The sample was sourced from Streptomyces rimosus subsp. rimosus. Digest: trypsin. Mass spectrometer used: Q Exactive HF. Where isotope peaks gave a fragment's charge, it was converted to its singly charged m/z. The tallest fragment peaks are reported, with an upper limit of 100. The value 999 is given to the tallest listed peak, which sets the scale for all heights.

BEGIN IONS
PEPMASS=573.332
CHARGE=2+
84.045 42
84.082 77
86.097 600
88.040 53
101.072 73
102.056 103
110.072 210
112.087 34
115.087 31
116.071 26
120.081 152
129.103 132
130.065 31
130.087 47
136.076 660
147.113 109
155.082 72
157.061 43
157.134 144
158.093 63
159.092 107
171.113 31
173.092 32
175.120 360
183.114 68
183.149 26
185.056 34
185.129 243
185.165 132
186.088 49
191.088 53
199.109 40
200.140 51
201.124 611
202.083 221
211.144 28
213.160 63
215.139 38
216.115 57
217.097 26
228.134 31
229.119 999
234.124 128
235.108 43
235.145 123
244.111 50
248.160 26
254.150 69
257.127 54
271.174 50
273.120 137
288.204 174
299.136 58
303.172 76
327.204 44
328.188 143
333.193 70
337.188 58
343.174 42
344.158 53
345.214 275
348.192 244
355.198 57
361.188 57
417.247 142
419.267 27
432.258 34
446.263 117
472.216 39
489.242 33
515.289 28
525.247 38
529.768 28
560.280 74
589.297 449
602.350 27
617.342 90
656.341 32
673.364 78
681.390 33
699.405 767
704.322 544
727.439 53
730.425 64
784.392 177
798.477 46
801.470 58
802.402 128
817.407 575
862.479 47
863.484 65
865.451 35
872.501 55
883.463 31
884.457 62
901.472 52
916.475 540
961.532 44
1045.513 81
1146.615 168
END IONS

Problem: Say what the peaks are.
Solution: 699.41 y7, 136.08 Y immonium, 86.10 L/I immonium, 345.21 y3, 348.19 b3, 185.13 b2, 157.13 a2, 328.19 y3-NH3, 129.10 y1-H2O, 446.26 y4, 147.11 y1, 84.08 K-NH3 immonium, 254.15 internal VPG, 355.20 internal PGVT, 130.09 y1-NH3, 798.48 y8, 327.20 y3-H2O, 961.53 y9, 681.39 y7-H2O, 602.35 y6, 248.16 y2

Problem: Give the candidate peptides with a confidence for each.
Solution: LAYVPGVTPTK
ID confidence: near certain, 99%
Not ruled out: none